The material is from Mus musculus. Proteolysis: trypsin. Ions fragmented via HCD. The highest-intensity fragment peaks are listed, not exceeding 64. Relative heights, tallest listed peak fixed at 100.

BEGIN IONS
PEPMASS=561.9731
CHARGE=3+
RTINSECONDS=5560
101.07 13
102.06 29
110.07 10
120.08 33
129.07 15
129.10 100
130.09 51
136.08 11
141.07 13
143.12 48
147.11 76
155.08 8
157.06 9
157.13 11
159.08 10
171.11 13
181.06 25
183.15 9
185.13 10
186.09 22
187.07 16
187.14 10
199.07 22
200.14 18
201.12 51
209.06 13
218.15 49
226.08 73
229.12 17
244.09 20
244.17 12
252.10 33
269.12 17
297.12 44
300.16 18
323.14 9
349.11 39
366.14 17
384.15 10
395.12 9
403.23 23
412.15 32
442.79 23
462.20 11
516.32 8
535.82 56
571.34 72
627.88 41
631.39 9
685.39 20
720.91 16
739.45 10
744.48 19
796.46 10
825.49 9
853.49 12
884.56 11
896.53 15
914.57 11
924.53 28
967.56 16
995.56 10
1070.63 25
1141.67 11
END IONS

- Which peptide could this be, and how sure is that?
  ENADLAGELRVLGQAK, probability 99%

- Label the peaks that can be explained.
  imm. Q 101.07
a1 102.06
int. AG 129.07
y1-H2O 129.10
y1-NH3 130.09
int. LG-CO 143.12
y1 147.11
int. LA-CO 157.13
int. AD-CO 159.08
int. LG 171.11
int. LA 185.13
int. NA 186.09
int. AD 187.07
y2-H2O 200.14
y2-NH3 201.12
y2 218.15
b2-H2O 226.08
int. DL 229.12
b2 244.09
b3-H2O 297.12
int. ADL 300.16
y4 403.23
b4-H2O 412.15
y8++ 442.79
y5 516.32
y10++ 535.82
y11++ 571.34
y12++ 627.88
y13++ 685.39
y14++ 720.91
y8 884.56
y10 1070.63
y11 1141.67

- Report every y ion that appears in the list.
  y1, y2, y4, y5, y8, y10, y11, y12, y13 and y14.